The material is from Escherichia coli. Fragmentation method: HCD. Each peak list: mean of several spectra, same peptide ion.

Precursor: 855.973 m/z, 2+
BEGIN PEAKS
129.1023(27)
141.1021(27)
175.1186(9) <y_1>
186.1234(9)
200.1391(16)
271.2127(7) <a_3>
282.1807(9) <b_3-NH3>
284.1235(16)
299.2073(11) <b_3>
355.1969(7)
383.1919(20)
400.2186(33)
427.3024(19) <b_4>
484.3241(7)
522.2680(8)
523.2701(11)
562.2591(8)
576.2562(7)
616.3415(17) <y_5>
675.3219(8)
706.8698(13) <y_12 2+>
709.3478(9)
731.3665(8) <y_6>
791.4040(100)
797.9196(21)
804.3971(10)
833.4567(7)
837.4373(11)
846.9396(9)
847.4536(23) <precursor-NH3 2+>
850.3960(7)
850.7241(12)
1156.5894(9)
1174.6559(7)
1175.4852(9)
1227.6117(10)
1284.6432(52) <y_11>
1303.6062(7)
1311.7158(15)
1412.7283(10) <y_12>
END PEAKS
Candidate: KVAKPVEEVN(+0.98)AEIQR
ID confidence: very likely
Modifications: deamidation on N10; Calculated monoisotopic mass: 1709.9312 Da; Cleavages seen: 5 of 14; Protein: Peptide deformylase (def, P0A6K3); Location: 16-30; Protein's organism: Escherichia coli; Stretches of unproven order: K1-A3, P5-V9, A11-Q14